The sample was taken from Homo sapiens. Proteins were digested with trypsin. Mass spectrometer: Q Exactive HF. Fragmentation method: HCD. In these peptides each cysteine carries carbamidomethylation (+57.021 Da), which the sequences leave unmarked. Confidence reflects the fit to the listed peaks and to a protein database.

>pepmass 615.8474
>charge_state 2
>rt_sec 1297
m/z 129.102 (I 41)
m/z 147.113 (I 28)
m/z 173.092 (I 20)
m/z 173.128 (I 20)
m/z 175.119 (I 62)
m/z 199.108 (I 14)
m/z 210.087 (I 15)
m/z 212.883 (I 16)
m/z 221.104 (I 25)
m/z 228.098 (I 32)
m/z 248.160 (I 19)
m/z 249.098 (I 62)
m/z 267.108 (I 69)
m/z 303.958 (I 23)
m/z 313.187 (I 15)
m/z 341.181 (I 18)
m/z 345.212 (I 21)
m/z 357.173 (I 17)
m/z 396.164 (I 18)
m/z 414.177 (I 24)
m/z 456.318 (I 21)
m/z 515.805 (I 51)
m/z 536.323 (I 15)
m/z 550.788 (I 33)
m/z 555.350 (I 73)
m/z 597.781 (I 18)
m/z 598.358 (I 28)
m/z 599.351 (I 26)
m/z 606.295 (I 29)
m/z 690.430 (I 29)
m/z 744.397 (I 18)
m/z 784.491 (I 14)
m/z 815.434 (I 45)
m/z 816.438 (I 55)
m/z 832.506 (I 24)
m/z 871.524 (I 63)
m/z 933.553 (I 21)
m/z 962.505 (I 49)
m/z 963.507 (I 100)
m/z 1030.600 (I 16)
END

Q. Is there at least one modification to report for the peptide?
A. Nope.

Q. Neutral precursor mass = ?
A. 1229.680 Da = 2 × (m/z − 1.00728).

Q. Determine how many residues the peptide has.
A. 12 residues long.

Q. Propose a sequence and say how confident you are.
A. AEPTAAPHPVLK (99%)

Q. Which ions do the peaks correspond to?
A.
ion	m/z
y1-H2O	129.102
y1	147.113
a2	173.092
y4	456.318
y10²⁺	515.805
y6	690.430
y8	832.506
y9	933.553
y10	1030.600

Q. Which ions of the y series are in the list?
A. y1, y4, y6, y8, y9 and y10.

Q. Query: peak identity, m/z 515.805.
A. The ion y10²⁺ gives the peak at m/z 515.805; it corresponds to the last 10 residues (PTAAPHPVLK), charge 2+.

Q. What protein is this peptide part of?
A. Transcriptional repressor p66-alpha (GATAD2A, Q86YP4), residues 488 to 499.